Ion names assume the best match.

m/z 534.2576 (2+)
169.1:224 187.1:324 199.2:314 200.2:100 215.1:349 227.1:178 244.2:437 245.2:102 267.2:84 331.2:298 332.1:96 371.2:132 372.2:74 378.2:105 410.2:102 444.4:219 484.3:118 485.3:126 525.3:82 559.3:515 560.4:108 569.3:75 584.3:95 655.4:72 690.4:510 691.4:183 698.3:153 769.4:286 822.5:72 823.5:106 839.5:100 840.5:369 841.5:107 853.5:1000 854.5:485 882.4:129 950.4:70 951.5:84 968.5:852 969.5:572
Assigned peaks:
- y2, 244.2
- y3, 331.2
- y4, 444.4
- y5, 559.3
- y6, 690.4
- y7, 853.5
- y8, 968.5
- b2, 215.1
- b3, 378.2
- y2-NH3, 227.1
- y8-H2O, 950.4
- y8-NH3, 951.5
- a2, 187.1
- precursor-H2O++, 525.3
- y5 isotope, 560.4
- y6 isotope, 691.4
- y7 isotope, 854.5
- y8 isotope, 969.5
Peptide candidates:
  VDYMDISPK	0.99
Calculated mass: 1066.5005 Da | Mass error: +0.1 ppm | Explained intensity: 68% | Bonds covered: 7 of 8 | Order not fixed by the main ion series: P8-K9

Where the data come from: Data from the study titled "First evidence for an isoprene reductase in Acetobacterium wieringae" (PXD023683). An anaerobic enrichment culture dominated by Acetobacterium wieringae (with a minor Comamonas sp.) was grown on H2/bicarbonate with or without isoprene to find proteins involved in isoprene reduction to methylbutene. Label-free comparative metaproteomics of replicate cultures from both conditions was combined with metagenome-assembled genomes. Sample details: organism: enrichment culture (Acetobacterium wieringae and Comamonas sp.); material: cells; medium: H2/bicarbonate minimal medium; treatment: isoprene; time: 10 days. Protein cleavage by trypsin. MS instrument: Orbitrap Fusion Lumos | fragmentation: HCD. Expect fragment mass errors of up to 0.5 m/z.